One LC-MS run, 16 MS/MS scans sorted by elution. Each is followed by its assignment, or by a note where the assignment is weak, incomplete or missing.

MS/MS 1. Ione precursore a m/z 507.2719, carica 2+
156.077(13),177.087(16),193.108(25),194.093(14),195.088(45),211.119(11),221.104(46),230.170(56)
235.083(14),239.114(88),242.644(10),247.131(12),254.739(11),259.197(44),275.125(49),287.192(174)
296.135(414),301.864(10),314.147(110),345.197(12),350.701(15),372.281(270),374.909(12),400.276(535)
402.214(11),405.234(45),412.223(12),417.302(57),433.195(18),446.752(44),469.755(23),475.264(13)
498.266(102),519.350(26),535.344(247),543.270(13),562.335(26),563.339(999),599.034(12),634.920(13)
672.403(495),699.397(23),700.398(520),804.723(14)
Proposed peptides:
  (tmt)-GIYHHTG - 0.98
Modified residues: a TMT 6/10/11-plex tag on the N-terminus
Chemical formula: C43[13C]4H69N12[15N]O12
Taxon: Homo sapiens
Measured neutral mass: 1012.529 Da
Interpreted peaks:
ion	m/z
y2	177.087
internal HT-CO	211.119
internal HT-H2O	221.104
tag ion	230.170
internal HT	239.114
internal HH-CO	247.131
a1	259.197
internal HH	275.125
b1	287.192
y3-H2O	296.135
y3	314.147
b4²⁺	350.701
a2	372.281
b2	400.276
y4-H2O	433.195
b6²⁺	469.755
precursor-H2O²⁺	498.266
a3	535.344
b3	563.339
a4	672.403
b4	700.398

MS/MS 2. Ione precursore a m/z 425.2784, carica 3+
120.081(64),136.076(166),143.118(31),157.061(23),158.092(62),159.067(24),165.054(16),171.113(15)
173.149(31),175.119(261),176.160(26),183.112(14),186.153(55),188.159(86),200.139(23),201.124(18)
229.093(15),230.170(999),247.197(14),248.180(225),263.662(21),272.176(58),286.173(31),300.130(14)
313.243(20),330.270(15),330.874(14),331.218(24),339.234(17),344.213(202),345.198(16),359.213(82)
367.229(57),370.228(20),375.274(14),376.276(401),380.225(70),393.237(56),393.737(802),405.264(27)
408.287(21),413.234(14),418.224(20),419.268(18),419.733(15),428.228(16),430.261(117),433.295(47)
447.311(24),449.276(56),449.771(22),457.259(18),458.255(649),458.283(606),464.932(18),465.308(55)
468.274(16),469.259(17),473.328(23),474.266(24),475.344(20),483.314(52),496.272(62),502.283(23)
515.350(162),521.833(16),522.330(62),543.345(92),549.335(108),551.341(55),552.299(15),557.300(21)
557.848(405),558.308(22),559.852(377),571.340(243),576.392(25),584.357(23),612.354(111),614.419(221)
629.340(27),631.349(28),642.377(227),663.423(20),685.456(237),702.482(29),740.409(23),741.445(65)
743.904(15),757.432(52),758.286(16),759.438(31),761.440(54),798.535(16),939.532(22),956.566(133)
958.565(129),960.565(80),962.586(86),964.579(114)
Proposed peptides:
  (tmt)-NNIAVRK(tmt) at M+1 - 0.99
Modified residues: a TMT 6/10/11-plex tag on the N-terminus and a TMT 6/10/11-plex tag on K7
Chemical formula: C50[13C]8H103N15[15N]2O14
Measured neutral mass: 1272.813 Da (M+1 peak)
Interpreted peaks:
ion	m/z
tag ion	230.170
b1	344.213
y1	376.276
y5²⁺	408.287
precursor-NH3³⁺	419.268
a2	430.261
b6²⁺	449.276
b2	458.255
y6²⁺	465.308
y2-NH3	515.350
a3	543.345
b3	571.340
y3-NH3	614.419
b4	642.377
y4-NH3	685.456
y4	702.482
b5	741.445
y5-NH3	798.535

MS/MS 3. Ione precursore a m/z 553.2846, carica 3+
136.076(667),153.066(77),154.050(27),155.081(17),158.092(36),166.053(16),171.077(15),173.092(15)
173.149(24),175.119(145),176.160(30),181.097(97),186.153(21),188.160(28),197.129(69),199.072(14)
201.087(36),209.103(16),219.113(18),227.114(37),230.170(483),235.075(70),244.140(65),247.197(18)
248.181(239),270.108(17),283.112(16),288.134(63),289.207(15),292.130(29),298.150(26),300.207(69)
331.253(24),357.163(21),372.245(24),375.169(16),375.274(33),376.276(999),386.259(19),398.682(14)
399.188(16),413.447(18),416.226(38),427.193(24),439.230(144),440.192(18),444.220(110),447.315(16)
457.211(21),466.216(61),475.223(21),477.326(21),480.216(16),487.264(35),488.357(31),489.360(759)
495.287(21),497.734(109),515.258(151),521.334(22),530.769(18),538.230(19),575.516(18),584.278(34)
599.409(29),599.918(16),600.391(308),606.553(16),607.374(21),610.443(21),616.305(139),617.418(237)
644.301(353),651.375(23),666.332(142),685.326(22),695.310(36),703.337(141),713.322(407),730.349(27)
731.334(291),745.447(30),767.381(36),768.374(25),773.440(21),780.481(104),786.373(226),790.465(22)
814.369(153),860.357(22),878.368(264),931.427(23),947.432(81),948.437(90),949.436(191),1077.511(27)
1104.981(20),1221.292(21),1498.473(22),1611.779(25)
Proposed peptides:
  SRAEAESM(ox)YQIK(tmt) - 0.99
Modified residues: oxidation on M8 and a TMT 6/10/11-plex tag on K12
Chemical formula: C67[13C]4H117N18[15N]O24S
Taxon: Homo sapiens
Measured neutral mass: 1656.832 Da
Interpreted peaks:
ion	m/z
imm Y	136.076
b3²⁺	158.092
internal AE-CO	173.092
internal AE	201.087
b2-NH3	227.114
tag ion	230.170
internal SM(ox)	235.075
b2	244.140
internal YQ	292.130
b3-NH3	298.150
b7-H2O²⁺	357.163
y1	376.276
a4	416.226
b4-NH3	427.193
b4	444.220
a5	487.264
y2	489.360
b5	515.258
y3-H2O	599.409
y3-NH3	600.391
a6	616.305
y3	617.418
b6	644.301
a7	703.337
b7-H2O	713.322
b7	731.334
y4	780.481
b8-CH4SO	814.369
b8-H2O	860.357
b8	878.368

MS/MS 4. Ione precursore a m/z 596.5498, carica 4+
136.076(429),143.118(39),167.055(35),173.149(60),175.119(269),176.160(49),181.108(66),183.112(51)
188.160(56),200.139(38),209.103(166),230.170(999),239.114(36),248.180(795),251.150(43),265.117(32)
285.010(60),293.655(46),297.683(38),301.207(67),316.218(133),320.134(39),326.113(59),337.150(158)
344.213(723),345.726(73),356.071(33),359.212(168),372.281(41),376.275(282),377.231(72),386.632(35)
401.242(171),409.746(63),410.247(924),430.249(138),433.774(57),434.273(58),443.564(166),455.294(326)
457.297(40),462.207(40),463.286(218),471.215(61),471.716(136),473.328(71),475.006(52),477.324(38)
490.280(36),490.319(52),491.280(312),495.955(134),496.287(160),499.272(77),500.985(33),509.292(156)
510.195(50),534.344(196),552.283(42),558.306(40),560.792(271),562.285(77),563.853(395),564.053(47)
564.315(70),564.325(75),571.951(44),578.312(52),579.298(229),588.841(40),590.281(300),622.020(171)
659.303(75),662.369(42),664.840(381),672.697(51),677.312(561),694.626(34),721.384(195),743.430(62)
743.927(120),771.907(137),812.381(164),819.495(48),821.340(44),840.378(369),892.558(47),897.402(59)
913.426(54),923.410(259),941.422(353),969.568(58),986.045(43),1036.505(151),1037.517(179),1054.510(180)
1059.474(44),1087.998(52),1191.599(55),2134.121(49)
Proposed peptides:
  (tmt)-EAC(cam)SYTIHAEGDERGTK(tmt) at M+1 - 0.99
Modified residues: a TMT 6/10/11-plex tag on the N-terminus, carbamidomethylation on C3 and a TMT 6/10/11-plex tag on K17
Chemical formula: C94[13C]8H162N26[15N]2O35S
Taxon: Homo sapiens
Measured neutral mass: 2382.170 Da (M+1 peak)
Interpreted peaks:
ion	m/z
imm Y	136.076
internal HA-CO	181.108
internal HA	209.103
tag ion	230.170
internal IH	251.150
internal YT	265.117
y4²⁺	345.726
b1	359.212
y1	376.275
y5-H2O²⁺	401.242
y5²⁺	410.247
b2	430.249
y10³⁺	443.564
y2	477.324
y3	534.344
y8-NH3²⁺	552.283
y8²⁺	560.792
a3	562.285
b3	590.281
b4-H2O	659.303
y10²⁺	664.840
b4	677.312
y11²⁺	721.384
y12²⁺	771.907
a5	812.381
y5	819.495
b5	840.378
a6	913.426
b6-H2O	923.410
b6	941.422
b7-H2O	1036.505
b7	1054.510

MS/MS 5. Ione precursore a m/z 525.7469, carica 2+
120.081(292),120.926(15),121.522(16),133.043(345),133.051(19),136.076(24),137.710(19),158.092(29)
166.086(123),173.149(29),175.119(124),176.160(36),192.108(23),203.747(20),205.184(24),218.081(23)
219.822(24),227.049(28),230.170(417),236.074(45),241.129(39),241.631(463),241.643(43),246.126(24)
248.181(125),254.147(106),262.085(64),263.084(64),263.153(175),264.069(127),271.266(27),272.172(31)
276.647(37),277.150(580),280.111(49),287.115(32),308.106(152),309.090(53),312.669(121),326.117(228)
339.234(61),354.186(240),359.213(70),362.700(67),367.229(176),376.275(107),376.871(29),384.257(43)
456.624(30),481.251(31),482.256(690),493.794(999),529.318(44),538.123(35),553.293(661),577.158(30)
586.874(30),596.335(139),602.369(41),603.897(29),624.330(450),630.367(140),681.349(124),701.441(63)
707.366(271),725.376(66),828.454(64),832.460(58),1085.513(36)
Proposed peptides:
  (tmt)-HDAATC(cam)F - 0.99
Modified residues: a TMT 6/10/11-plex tag on the N-terminus and carbamidomethylation on C6
Chemical formula: C42[13C]4H68N11[15N]O14S
Taxon: Homo sapiens
Measured neutral mass: 1049.479 Da
Interpreted peaks:
ion	m/z
imm F	120.081
imm C(cam)	133.043
y1	166.086
tag ion	230.170
y2-H2O	308.106
b4²⁺	312.669
y2	326.117
a1	339.234
b5-H2O²⁺	354.186
b1	367.229
b2	482.256
b3	553.293
a4	596.335
b4	624.330
b5-H2O	707.366
b5	725.376

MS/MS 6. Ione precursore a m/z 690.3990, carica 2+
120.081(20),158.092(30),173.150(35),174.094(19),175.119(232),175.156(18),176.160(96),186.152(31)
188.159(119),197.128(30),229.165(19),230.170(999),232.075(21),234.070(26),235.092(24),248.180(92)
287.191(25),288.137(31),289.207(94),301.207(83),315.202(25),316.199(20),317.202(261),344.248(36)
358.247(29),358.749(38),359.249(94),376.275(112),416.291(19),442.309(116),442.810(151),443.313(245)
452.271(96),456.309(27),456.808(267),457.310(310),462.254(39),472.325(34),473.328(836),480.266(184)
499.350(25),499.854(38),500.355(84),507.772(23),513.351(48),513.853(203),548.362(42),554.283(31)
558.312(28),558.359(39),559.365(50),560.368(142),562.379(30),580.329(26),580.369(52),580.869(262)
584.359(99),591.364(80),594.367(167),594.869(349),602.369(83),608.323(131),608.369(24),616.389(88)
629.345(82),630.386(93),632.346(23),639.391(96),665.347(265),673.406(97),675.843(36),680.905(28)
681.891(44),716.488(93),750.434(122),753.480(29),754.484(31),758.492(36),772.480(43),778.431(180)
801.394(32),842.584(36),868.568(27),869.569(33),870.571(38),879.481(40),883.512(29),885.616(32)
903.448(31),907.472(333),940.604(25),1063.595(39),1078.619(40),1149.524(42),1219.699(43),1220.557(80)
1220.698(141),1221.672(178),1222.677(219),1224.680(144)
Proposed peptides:
  (tmt)-SYQGIEPK(tmt) - 0.99
Modified residues: a TMT 6/10/11-plex tag on the N-terminus and a TMT 6/10/11-plex tag on K8
Chemical formula: C57[13C]8H104N12[15N]2O18
Taxon: Homo sapiens
Measured neutral mass: 1378.783 Da
Interpreted peaks:
ion	m/z
tag ion	230.170
a1	289.207
b1	317.202
y1-NH3	359.249
y1	376.275
a2	452.271
b2-H2O	462.254
y2	473.328
b2	480.266
a3	580.329
y3-H2O	584.359
y3	602.369
b3	608.323
b4	665.347
precursor-NH3²⁺	681.891
a5	750.434
y5	772.480
b5	778.431
a6	879.481
y6-NH3	883.512
b6	907.472
y7	1063.595

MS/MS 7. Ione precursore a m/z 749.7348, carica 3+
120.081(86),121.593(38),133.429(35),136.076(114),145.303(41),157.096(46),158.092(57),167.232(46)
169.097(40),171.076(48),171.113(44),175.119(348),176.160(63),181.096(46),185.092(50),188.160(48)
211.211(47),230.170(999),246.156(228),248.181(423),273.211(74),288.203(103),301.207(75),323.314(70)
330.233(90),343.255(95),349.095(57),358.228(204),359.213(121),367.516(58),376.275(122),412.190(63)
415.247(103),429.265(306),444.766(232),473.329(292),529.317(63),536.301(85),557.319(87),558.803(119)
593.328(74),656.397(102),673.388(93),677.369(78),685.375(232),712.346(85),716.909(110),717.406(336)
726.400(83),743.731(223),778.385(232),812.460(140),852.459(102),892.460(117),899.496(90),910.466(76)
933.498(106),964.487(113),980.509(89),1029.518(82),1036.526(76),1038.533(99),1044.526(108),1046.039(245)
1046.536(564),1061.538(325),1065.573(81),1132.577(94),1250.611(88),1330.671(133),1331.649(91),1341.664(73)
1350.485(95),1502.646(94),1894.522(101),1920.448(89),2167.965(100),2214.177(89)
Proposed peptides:
  (tmt)-QAPFRSPTAPSVFSPTGNR at M+1 - 0.99
Modified residues: a TMT 6/10/11-plex tag on the N-terminus
Chemical formula: C97[13C]4H157N28[15N]O29
Taxon: Homo sapiens
Measured neutral mass: 2246.183 Da (M+1 peak)
Interpreted peaks:
ion	m/z
imm F	120.081
y1-NH3	158.092
y1	175.119
tag ion	230.170
a1	330.233
b1	358.228
b5²⁺	415.247
b2	429.265
b9²⁺	593.328
b4	673.388
b11²⁺	685.375
b12-NH3²⁺	726.400
precursor-NH3³⁺	743.731
y7	778.385
b5-NH3	812.460
b6-NH3	899.496
y9	964.487
y10	1061.538
y11	1132.577
y13	1330.671

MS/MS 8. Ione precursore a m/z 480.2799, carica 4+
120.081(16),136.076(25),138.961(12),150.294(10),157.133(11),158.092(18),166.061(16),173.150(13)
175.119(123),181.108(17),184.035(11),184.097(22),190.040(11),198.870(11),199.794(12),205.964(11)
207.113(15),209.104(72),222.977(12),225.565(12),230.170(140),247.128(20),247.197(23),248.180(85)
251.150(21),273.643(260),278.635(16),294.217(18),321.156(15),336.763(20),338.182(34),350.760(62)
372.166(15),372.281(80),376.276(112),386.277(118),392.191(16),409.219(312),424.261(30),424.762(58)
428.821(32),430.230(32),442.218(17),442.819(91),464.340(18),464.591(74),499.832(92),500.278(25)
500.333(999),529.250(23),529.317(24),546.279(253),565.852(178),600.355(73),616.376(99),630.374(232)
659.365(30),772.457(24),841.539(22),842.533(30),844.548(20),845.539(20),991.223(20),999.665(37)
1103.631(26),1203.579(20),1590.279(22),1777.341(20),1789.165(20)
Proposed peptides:
  (tmt)-K(tmt)LALDMEIHAYR - 0.99
Modified residues: a TMT 6/10/11-plex tag on the N-terminus and a TMT 6/10/11-plex tag on K1
Chemical formula: C81[13C]8H146N20[15N]2O22S
Taxon: Homo sapiens
Measured neutral mass: 1917.090 Da
Interpreted peaks:
ion	m/z
imm Y	136.076
y1-NH3	158.092
y1	175.119
internal HA-CO	181.108
internal HA	209.104
tag ion	230.170
internal IH	251.150
y4²⁺	273.643
b1²⁺	294.217
y2-NH3	321.156
y2	338.182
b2²⁺	350.760
internal HAY	372.166
b3²⁺	386.277
y3-NH3	392.191
y3	409.219
b4²⁺	442.819
b5²⁺	500.333
y4-NH3	529.250
y4	546.279
b6²⁺	565.852
b7²⁺	630.374
y5	659.365
b5	999.665

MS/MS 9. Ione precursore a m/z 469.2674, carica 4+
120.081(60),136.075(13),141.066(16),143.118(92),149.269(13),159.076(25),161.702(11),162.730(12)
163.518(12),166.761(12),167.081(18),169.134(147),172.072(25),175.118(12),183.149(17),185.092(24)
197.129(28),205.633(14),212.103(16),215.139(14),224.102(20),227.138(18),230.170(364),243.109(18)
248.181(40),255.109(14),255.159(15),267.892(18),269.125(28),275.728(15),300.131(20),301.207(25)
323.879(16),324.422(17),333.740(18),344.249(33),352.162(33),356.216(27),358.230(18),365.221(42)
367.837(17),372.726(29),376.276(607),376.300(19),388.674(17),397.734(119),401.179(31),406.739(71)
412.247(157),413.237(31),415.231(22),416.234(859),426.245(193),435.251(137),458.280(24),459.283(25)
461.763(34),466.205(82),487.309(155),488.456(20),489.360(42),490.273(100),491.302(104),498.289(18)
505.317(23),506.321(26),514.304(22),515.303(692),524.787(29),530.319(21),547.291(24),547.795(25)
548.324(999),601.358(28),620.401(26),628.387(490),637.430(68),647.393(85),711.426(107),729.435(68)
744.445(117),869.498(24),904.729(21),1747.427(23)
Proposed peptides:
  (tmt)-ADVLTTGAGNPVGDK(tmt) at M+1 - 0.99
Modified residues: a TMT 6/10/11-plex tag on the N-terminus and a TMT 6/10/11-plex tag on K15
Chemical formula: C75[13C]8H139N19[15N]2O27
Taxon: Homo sapiens
Measured neutral mass: 1873.040 Da (M+1 peak)
Interpreted peaks:
ion	m/z
internal TG-H2O	141.066
internal TG	159.076
internal PV-CO	169.134
internal GN	172.072
internal PV	197.129
internal NP	212.103
internal LT	215.139
tag ion	230.170
internal AGN	243.109
internal GNP	269.125
internal GAGN	300.131
b1	301.207
y5²⁺	372.726
y1	376.276
b2	416.234
a3	487.309
y2	491.302
b3	515.303
y3-H2O	530.319
y3	548.324
b4	628.387
y4	647.393
b5-H2O	711.426
b5	729.435
y5	744.445
b7-H2O	869.498

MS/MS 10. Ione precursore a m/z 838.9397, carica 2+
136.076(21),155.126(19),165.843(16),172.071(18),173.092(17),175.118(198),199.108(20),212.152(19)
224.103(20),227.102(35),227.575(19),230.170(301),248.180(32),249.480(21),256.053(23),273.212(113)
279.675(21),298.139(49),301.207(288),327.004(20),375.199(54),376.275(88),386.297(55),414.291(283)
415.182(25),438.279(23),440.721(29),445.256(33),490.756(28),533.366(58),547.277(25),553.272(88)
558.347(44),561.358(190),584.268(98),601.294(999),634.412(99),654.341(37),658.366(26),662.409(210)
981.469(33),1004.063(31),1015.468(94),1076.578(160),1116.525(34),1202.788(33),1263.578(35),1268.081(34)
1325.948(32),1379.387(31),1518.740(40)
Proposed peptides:
  (tmt)-ALFTPTTDPEAER - 0.99
Modified residues: a TMT 6/10/11-plex tag on the N-terminus
Chemical formula: C71[13C]4H118N17[15N]O25
Taxon: Homo sapiens
Measured neutral mass: 1675.865 Da
Interpreted peaks:
ion	m/z
y1	175.118
internal TP	199.108
internal PE	227.102
tag ion	230.170
a1	273.212
internal PEA	298.139
b1	301.207
y3	375.199
a2	386.297
b2	414.291
internal PTTD	415.182
a3	533.366
b3	561.358
y5-NH3	584.268
y5	601.294
a4	634.412
b4	662.409
y9	1015.468
b8	1076.578
y10	1116.525
y11	1263.578

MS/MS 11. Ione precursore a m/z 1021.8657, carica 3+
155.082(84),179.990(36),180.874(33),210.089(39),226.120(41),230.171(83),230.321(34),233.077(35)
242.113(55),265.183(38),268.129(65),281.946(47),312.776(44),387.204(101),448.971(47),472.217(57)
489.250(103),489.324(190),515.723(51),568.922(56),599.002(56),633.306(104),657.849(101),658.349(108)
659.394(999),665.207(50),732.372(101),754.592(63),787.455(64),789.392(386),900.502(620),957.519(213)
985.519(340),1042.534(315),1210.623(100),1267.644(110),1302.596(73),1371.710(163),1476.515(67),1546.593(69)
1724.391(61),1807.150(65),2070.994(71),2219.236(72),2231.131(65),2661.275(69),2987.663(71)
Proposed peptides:
  (tmt)-GSDGSVGPVGPAGPIGSAGPP(ox)GFP(ox)GAP(ox)GP(ox)K(tmt) - 0.35
Measured neutral mass: 3062.575 Da
Interpreted peaks:
ion	m/z
internal GP	155.082
internal GPA	226.120
tag ion	230.171
internal P(ox)GA	242.113
internal GPP(ox)	268.129
b3	489.250
y2	489.324
b5	633.306
y11²⁺	657.849
y11²⁺ M+1	658.349
y4	659.394
b6	732.372
y6	787.455
b7	789.392
y7	900.502
a9	957.519
b9	985.519
b10	1042.534
b12	1210.623
b13	1267.644
y12	1371.710

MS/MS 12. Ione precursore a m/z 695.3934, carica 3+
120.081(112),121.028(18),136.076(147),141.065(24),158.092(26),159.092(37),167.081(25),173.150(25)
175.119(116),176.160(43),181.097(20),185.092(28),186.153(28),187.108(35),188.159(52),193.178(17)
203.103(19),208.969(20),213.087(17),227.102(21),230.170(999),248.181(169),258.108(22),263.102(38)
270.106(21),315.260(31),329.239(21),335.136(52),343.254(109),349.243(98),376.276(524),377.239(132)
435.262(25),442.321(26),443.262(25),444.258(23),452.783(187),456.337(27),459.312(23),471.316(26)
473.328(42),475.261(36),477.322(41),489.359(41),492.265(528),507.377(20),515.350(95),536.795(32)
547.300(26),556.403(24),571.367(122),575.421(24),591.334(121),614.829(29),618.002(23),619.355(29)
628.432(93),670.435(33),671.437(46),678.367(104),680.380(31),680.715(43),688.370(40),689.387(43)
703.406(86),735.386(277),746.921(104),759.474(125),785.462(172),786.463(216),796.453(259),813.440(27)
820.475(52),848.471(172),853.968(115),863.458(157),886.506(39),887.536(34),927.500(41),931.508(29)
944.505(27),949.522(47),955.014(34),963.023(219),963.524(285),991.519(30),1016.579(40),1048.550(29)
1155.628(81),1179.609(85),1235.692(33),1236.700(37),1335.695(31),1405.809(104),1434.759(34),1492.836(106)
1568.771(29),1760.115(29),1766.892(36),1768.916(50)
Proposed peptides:
  (tmt)-FDVSGLTTEQMLRK(tmt) at M+1 - 0.99
Modified residues: a TMT 6/10/11-plex tag on the N-terminus and a TMT 6/10/11-plex tag on K14
Chemical formula: C86[13C]8H157N21[15N]2O27S
Taxon: Homo sapiens
Measured neutral mass: 2083.158 Da (M+1 peak)
Interpreted peaks:
ion	m/z
imm F	120.081
internal TT-H2O	185.092
internal VS	187.108
internal TT	203.103
tag ion	230.170
internal EQ	258.108
a1	349.243
y1	376.276
b1	377.239
y5²⁺	452.783
b2	492.265
y2-NH3	515.350
b3	591.334
y3-NH3	628.432
b4	678.367
precursor-NH3³⁺	689.387
y10²⁺	703.406
b5	735.386
y11²⁺	746.921
y4-NH3	759.474
y12²⁺	796.453
a6	820.475
b6	848.471
y13²⁺	853.968
y5-NH3	887.536
b7-H2O	931.508
b7	949.522
y6-NH3	1016.579
b9	1179.609
y8	1235.692
y8 M+1	1236.700
y10	1405.809
y11	1492.836

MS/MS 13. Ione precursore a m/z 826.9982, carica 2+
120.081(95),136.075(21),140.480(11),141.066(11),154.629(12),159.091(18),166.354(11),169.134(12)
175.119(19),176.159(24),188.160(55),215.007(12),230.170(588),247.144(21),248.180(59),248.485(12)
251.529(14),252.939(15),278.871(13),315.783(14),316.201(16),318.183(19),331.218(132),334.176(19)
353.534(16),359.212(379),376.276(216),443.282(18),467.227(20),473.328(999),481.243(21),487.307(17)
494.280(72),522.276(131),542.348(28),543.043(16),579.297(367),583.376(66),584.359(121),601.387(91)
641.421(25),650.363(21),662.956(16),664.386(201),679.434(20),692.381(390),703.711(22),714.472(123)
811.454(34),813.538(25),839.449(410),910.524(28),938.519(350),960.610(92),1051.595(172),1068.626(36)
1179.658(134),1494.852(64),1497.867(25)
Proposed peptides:
  (tmt)-EYGIFVLQPK(tmt) at M+1 - 0.99
Modified residues: a TMT 6/10/11-plex tag on the N-terminus and a TMT 6/10/11-plex tag on K10
Chemical formula: C74[13C]8H128N14[15N]2O19
Taxon: Homo sapiens
Measured neutral mass: 1651.982 Da (M+1 peak)
Interpreted peaks:
ion	m/z
imm F	120.081
imm Y	136.075
tag ion	230.170
internal FV	247.144
internal GIF	318.183
a1	331.218
internal YGI	334.176
b1	359.212
y1	376.276
y2	473.328
internal YGIF	481.243
a2	494.280
b2	522.276
b3	579.297
y3-H2O	583.376
y3-NH3	584.359
y3	601.387
a4	664.386
b4	692.381
y4	714.472
a5	811.454
y5	813.538
b5	839.449
a6	910.524
b6	938.519
y6	960.610
b7	1051.595
b8	1179.658

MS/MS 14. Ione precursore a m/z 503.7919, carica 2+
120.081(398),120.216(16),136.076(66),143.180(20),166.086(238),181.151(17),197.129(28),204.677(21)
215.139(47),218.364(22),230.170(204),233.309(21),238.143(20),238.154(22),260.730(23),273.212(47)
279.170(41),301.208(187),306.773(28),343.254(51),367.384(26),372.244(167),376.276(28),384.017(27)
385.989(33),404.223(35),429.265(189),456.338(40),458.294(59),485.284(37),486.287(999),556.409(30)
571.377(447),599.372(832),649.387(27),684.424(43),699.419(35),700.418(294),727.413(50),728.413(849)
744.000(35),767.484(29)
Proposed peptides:
  (tmt)-AAGGIELF - 0.99
Modified residues: a TMT 6/10/11-plex tag on the N-terminus
Chemical formula: C44[13C]4H76N9[15N]O13
Taxon: Homo sapiens
Measured neutral mass: 1005.569 Da
Interpreted peaks:
ion	m/z
imm F	120.081
y1	166.086
tag ion	230.170
a1	273.212
y2	279.170
b1	301.208
b2	372.244
b3	429.265
a4	458.294
b4	486.287
a5	571.377
b5	599.372
a6	700.418
b6	728.413

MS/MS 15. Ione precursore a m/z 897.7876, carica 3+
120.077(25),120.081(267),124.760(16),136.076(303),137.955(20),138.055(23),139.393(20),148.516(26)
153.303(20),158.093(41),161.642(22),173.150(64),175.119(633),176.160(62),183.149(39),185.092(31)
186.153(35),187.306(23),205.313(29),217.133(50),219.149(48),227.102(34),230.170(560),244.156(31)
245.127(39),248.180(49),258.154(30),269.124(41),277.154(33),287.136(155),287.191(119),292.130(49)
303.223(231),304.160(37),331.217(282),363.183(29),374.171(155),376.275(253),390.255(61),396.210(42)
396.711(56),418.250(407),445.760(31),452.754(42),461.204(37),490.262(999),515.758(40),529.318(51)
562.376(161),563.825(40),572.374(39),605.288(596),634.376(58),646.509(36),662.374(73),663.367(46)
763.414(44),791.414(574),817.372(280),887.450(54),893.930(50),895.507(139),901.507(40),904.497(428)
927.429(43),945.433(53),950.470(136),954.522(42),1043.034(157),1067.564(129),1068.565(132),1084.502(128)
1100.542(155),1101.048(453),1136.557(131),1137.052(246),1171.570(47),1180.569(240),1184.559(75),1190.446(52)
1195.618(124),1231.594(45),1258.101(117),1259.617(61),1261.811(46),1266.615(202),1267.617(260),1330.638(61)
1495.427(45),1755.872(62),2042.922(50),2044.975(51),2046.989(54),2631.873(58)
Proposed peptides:
  (tmt)-TSPFELYQFFVRQPDDSVER at M+2 - 0.99
Modified residues: a TMT 6/10/11-plex tag on the N-terminus
Chemical formula: C120[13C]4H182N29[15N]O37
Taxon: Homo sapiens
Measured neutral mass: 2690.341 Da (M+2 peak)
Interpreted peaks:
ion	m/z
imm F	120.081
imm Y	136.076
y1-NH3	158.093
y1	175.119
internal SP	185.092
internal PF-CO	217.133
tag ion	230.170
internal PF	245.127
internal LY	277.154
y2-NH3	287.136
internal YQ	292.130
a1	303.223
y2	304.160
b1	331.217
internal PFE	374.171
a2	390.255
b2	418.250
internal SPFE	461.204
y4	490.262
y5	605.288
a4	634.376
b4	662.374
a5	763.414
b5	791.414
y7	817.372
b6	904.497
y8-H2O	927.429
y8	945.433
b15²⁺	1043.034
b7	1067.564
b7 M+1	1068.565
y9-NH3	1084.502
b16²⁺	1100.542
b16²⁺ M+1	1101.048
y18²⁺	1136.557
y18²⁺ M+1	1137.052
y19-NH3²⁺	1171.570
b8	1195.618
y11-NH3	1330.638

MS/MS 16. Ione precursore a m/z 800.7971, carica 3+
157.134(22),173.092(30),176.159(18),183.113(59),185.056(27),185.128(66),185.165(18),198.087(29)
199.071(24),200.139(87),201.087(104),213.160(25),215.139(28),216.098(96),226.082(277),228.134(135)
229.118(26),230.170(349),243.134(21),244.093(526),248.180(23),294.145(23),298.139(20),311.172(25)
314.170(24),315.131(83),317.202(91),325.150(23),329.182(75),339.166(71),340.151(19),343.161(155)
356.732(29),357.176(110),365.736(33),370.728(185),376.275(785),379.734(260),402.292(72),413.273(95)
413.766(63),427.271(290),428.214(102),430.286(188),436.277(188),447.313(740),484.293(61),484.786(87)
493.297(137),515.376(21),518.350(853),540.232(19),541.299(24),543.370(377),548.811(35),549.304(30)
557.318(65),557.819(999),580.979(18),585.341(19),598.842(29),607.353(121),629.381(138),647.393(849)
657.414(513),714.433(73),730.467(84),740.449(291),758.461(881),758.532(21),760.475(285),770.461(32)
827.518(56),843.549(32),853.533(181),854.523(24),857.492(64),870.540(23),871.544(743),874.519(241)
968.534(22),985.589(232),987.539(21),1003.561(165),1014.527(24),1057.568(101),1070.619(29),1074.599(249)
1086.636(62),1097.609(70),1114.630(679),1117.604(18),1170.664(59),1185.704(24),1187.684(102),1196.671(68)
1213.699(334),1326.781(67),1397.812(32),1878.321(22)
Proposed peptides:
  (tmt)-SILNTINEVIAENLEAAK(tmt) - 0.99
Modified residues: a TMT 6/10/11-plex tag on the N-terminus and a TMT 6/10/11-plex tag on K18
Chemical formula: C100[13C]8H184N24[15N]2O34
Taxon: Homo sapiens
Measured neutral mass: 2399.369 Da
Interpreted peaks:
ion	m/z
internal IA-CO	157.134
internal AE-CO	173.092
internal IA	185.128
internal VI-CO	185.165
internal NT-H2O	198.087
internal LN-CO	200.139
internal AE	201.087
internal VI	213.160
internal TI	215.139
internal NT	216.098
internal NE-H2O	226.082
internal LN	228.134
internal EV	229.118
tag ion	230.170
internal LE	243.134
internal NE	244.093
internal LNT-H2O	311.172
internal IAE	314.170
internal AEN	315.131
b1	317.202
internal NEV-H2O	325.150
internal LNT	329.182
internal INE-H2O	339.166
internal NEV	343.161
internal INE	357.176
y1	376.275
a2	402.292
internal IAEN	428.214
b2	430.286
y2	447.313
a3	515.376
y3	518.350
b3	543.370
y9-H2O²⁺	585.341
y4-H2O	629.381
y4	647.393
b4	657.414
a5	730.467
b5-H2O	740.449
b5	758.461
y5	760.475
a6	843.549
b6-H2O	853.533
b6-NH3	854.523
y6-NH3	857.492
b6	871.544
y6	874.519
b7	985.589
y7	1003.561
y8-NH3	1057.568
y8	1074.599
a8	1086.636
b8-NH3	1097.609
b8	1114.630
y9-NH3	1170.664
a9	1185.704
y9	1187.684
b9-NH3	1196.671
b9	1213.699
b10	1326.781
b11	1397.812

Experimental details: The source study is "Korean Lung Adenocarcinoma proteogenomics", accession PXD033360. The material is from Homo sapiens. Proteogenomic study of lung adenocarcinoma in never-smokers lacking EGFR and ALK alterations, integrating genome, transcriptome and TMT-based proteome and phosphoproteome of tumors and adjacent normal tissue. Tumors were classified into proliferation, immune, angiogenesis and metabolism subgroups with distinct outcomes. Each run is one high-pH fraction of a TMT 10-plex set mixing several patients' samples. Proteins were digested with trypsin. Instrument: Q Exactive (fragmentation by HCD).